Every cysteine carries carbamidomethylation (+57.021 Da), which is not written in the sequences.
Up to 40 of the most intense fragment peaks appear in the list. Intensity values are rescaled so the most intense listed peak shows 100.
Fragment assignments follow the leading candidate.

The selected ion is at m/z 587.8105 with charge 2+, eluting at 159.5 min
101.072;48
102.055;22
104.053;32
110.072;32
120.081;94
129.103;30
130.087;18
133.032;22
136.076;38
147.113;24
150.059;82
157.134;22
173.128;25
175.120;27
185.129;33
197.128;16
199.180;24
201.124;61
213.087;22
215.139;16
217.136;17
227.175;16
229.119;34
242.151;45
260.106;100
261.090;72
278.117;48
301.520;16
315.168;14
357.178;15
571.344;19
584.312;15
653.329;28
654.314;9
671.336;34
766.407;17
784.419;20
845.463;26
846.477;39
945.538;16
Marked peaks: 150.059 -> y1 +M | 278.117 -> y2 +Q | 185.129 -> b2 +IA | 671.336 -> b7 | 784.419 -> b8 +L | 260.106 -> y2-H2O | 261.090 -> y2-NH3 | 653.329 -> b7-H2O | 654.314 -> b7-NH3 | 766.407 -> b8-H2O | 157.134 -> a2 | 315.168 -> int NSL | 357.178 -> int AEGV | 101.072 -> imm(Q) | 102.055 -> imm(E) | 104.053 -> imm(M)
Potential peptides:
- IAEGVNSLLQM (confidence 0.99)
Elemental formula: C50H87N13O17S
Calculated monoisotopic mass: 1173.6064 Da
Share of listed intensity explained: 46%
Observed mass: 1173.606 Da
Termini: one end was not made by the enzyme
Stretches of unproven order: I1-A2, E3-S7

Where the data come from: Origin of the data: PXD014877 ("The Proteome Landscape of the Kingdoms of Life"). Sample details: organism: Gallus gallus; fraction: high-pH fraction 7. Cleaved with trypsin. The mass spectrometer used was Q Exactive, with HCD as the fragmentation method.